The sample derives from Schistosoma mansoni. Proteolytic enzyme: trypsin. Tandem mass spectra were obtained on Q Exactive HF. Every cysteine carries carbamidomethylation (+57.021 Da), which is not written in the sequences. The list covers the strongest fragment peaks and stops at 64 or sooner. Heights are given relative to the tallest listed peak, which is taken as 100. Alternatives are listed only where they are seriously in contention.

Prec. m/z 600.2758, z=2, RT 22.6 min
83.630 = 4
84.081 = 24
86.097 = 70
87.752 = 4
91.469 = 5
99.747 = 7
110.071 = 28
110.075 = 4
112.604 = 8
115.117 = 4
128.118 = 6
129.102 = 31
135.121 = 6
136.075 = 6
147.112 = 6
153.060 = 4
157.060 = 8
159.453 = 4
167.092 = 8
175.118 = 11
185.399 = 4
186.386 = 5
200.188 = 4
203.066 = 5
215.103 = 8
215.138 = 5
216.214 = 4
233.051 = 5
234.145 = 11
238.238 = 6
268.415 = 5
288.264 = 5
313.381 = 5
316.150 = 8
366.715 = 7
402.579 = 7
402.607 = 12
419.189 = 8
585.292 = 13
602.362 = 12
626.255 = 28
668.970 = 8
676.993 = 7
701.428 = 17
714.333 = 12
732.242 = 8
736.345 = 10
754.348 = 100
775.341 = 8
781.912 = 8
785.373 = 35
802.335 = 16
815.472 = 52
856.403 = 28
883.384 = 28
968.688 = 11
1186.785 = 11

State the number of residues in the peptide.
A total of 10 residues.

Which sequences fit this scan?
VDEAAEHCLR - 99%

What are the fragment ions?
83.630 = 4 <?>
84.081 = 24 <?>
86.097 = 70 <immonium L/I>
87.752 = 4 <?>
91.469 = 5 <?>
99.747 = 7 <?>
110.071 = 28 <immonium H>
110.075 = 4 <?>
112.604 = 8 <?>
115.117 = 4 <?>
128.118 = 6 <?>
129.102 = 31 <?>
135.121 = 6 <?>
136.075 = 6 <?>
147.112 = 6 <?>
153.060 = 4 <?>
157.060 = 8 <?>
159.453 = 4 <?>
167.092 = 8 <?>
175.118 = 11 <y1>
185.399 = 4 <?>
186.386 = 5 <?>
200.188 = 4 <?>
203.066 = 5 <?>
215.103 = 8 <b2>
215.138 = 5 <?>
216.214 = 4 <?>
233.051 = 5 <?>
234.145 = 11 <?>
238.238 = 6 <?>
268.415 = 5 <?>
288.264 = 5 <?>
313.381 = 5 <?>
316.150 = 8 <a3>
366.715 = 7 <?>
402.579 = 7 <?>
402.607 = 12 <?>
419.189 = 8 <?>
585.292 = 13 <y4>
602.362 = 12 <?>
626.255 = 28 <?>
668.970 = 8 <?>
676.993 = 7 <?>
701.428 = 17 <?>
714.333 = 12 <y5>
732.242 = 8 <?>
736.345 = 10 <?>
754.348 = 100 <?>
775.341 = 8 <?>
781.912 = 8 <?>
785.373 = 35 <y6>
802.335 = 16 <?>
815.472 = 52 <?>
856.403 = 28 <y7>
883.384 = 28 <?>
968.688 = 11 <?>
1186.785 = 11 <?>

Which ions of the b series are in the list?
b2.

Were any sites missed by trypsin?
Count: 0.

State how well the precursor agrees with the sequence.
A theoretical m/z of 600.2773 puts the error at -2.5 ppm.

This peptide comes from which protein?
Uncharacterized protein (A0A5K4F889), residues 29 to 38.